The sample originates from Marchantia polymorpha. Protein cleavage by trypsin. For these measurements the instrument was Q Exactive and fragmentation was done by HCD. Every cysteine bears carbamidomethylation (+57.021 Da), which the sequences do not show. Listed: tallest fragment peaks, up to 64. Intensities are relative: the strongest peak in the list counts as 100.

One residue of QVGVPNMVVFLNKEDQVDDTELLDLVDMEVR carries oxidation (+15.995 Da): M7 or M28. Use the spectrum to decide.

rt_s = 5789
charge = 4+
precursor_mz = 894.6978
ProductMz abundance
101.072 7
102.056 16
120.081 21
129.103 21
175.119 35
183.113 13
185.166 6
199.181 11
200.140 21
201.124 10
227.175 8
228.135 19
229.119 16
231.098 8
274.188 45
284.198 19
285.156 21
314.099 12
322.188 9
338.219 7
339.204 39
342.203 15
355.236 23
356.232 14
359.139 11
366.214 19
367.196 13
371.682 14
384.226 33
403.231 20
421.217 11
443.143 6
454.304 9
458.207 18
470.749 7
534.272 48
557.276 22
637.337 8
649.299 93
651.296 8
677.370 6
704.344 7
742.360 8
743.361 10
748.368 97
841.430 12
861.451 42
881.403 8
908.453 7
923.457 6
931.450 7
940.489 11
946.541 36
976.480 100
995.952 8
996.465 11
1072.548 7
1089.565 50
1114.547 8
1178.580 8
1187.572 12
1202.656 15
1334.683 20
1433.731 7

The peptide is QVGVPNM(ox)VVFLNKEDQVDDTELLDLVDMEVR, with the modification on M7. Localization to M7 is in line with y5 at 649.299, y6 at 748.368 and y8 at 976.480; localization to M28 is not.

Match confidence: secure, 99%
Matched peaks:
175.119 → y1
274.188 → y2
403.231 → y3
534.272 → y4
649.299 → y5
748.368 → y6
861.451 → y7
976.480 → y8
1089.565 → y9
1202.656 → y10
228.135 → b2
285.156 → b3
384.226 → b4
742.360 → b7
841.430 → b8
940.489 → b9
1187.572 → b21++
366.214 → b4-H2O
367.196 → b4-NH3
101.072 → a1
200.140 → a2
356.232 → a4
199.181 → internal LL-CO
201.124 → internal LD-CO
227.175 → internal LL
229.119 → internal LD
231.098 → internal TE
342.203 → internal LLD
359.139 → internal PNM(ox)
458.207 → internal VPNM(ox)
557.276 → internal PNM(ox)VV
704.344 → internal PNM(ox)VVF
102.056 → immonium E
120.081 → immonium F